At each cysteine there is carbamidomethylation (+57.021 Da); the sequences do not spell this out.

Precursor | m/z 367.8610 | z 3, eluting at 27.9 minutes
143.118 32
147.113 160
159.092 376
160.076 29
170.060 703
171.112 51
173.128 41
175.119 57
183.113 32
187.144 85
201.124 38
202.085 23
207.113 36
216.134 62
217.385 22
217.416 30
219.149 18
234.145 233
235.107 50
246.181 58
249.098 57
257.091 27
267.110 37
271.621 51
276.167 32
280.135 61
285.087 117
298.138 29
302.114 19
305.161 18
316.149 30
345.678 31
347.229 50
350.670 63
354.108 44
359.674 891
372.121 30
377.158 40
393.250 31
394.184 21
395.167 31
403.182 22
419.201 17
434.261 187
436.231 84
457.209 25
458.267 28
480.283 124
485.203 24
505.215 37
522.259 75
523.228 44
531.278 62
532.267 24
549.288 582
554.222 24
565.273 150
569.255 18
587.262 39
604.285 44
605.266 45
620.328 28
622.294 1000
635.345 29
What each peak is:
147.113	y1
246.181	y2
393.250	y3
480.283	y4
267.110	b2
395.167	b3
523.228	b4
622.294	b5
249.098	b2-H2O
377.158	b3-H2O
505.215	b4-H2O
604.285	b5-H2O
605.266	b5-NH3
394.184	HQQ internal
Assignment: EHQQVSFVK
Match probability: 0.99
Error: -0.3 ppm
Bonds covered: 7 of 8
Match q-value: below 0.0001
Source protein: Glutaredoxin-3 (GLRX3, Q58DA7)
Species: Bos taurus
Neutral mass: 1100.561 Da
Residues the ladder does not order: E1-H2

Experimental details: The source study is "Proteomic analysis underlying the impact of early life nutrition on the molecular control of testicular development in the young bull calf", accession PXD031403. The sample under study is from Bos taurus. Sample conditions: material: testes parenchyma. The enzyme used for digestion was trypsin. The fragmentation method was HCD, and the measurements were made on Q Exactive.